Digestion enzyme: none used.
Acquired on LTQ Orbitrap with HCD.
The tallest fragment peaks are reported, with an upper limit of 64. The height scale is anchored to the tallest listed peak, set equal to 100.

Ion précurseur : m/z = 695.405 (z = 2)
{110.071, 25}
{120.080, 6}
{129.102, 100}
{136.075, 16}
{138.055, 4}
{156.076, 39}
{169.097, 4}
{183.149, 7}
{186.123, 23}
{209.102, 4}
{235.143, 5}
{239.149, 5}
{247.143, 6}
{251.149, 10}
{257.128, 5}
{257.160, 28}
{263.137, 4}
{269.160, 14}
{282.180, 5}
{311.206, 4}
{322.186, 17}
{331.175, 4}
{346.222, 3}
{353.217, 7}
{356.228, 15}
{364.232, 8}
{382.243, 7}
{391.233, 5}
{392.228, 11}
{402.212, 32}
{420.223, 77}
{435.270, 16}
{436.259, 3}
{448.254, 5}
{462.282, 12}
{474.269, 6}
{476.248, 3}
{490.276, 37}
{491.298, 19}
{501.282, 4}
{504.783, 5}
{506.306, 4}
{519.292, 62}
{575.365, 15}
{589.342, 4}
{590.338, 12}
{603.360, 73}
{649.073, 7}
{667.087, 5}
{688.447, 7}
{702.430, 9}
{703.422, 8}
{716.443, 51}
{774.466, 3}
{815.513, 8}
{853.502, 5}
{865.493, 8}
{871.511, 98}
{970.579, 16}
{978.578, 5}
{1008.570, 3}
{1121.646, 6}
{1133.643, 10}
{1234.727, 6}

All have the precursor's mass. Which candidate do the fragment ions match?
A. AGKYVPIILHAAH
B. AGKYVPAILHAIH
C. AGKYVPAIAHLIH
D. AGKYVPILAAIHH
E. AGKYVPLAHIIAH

It is C, AGKYVPAIAHLIH.

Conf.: almost certain, 99%
Labelled peaks:
  110.071 immonium H
  136.075 immonium Y
  156.076 y1
  169.097 int PA
  186.123 int GK
  209.102 int AH
  235.143 int YV-CO
  239.149 b3-H2O
  251.149 y2-H2O
  257.160 b3
  263.137 int YV
  269.160 y2
  282.180 int PAI
  322.186 int IAH
  353.217 int PAIA
  364.232 y3-H2O
  382.243 y3
  391.233 int KYV
  392.228 a4
  402.212 b4-H2O
  420.223 b4
  435.270 int IAHL
  436.259 b9++
  448.254 int GKYV
  490.276 int PAIAH
  491.298 a5
  501.282 b5-H2O
  504.783 b10++
  519.292 b5
  590.338 y5
  603.360 int PAIAHL
  703.422 y6
  774.466 y7
  970.579 y9
  1008.570 b10
  1121.646 b11
  1133.643 y10
  1234.727 b12